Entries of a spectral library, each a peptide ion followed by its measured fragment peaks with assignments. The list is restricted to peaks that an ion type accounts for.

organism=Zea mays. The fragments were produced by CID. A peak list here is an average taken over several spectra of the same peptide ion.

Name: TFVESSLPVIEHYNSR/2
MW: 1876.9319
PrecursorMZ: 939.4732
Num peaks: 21
249.119 110 b2
477.227 164 b4
539.251 147 y4
564.258 94 b5
633.278 241 b6-18
651.289 144 b6
676.308 218 y5
701.347 110 y12^2
736.375 77 a7
746.361 436 b7-18
764.372 205 b7
765.867 95 y13^2
766.374 118 y13^2+i
805.349 293 y6
815.403 153 y14^2
815.906 180 y14^2+i
918.431 159 y7
930.453 123 precursor-18^2
1114.550 999 y9
1227.635 77 y10
1401.702 68 y12
Confidence: near certain, 99%

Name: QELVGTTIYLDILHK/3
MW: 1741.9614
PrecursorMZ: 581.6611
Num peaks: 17
397.248 171 y3
452.237 412 b4-18
453.224 122 b4-17
470.251 68 b4
509.262 82 b5-18
510.331 176 y4
527.273 140 b5
610.311 163 b6-18
625.357 514 y5
711.360 324 b7-18
729.365 189 b7
734.426 100 y13-18^2
738.441 902 y6
824.437 199 b8-18
842.444 136 b8
901.502 999 y7
1014.579 193 y8
Confidence: near certain, 99%

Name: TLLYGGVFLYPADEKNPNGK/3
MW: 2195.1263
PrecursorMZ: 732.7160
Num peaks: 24
215.135 951 b2
278.109 97 int. YGG
304.161 107 int. GVF
328.218 999 b3
361.184 159 int. GGVF
377.178 102 int. YGGV
413.167 110 int. PADE
415.224 242 y4
491.278 141 b4
529.267 184 y5
535.268 261 y10^2
616.794 288 y11^2
661.335 340 y18^3
704.387 103 b7
746.867 222 y13^2
786.405 102 y7
824.913 177 y15^2
825.412 214 b15-18^2
853.424 620 y16^2
853.926 859 y16^2+i
934.953 774 y17^2
991.494 629 y18^2
1069.517 744 y10
1232.578 133 y11
Confidence: near certain, 99%

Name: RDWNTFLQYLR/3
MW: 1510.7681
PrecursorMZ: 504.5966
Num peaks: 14
451.257 221 y3
452.266 69 y3+i
562.289 59 y4-17
572.252 208 b4
579.319 674 y4
645.304 282 a5
673.297 516 b5
675.374 70 y5-17
692.398 999 y5
820.360 417 b6
822.458 99 y6-17
839.472 277 y6
916.419 36 b7-17
940.507 36 y7
Confidence: near certain, 99%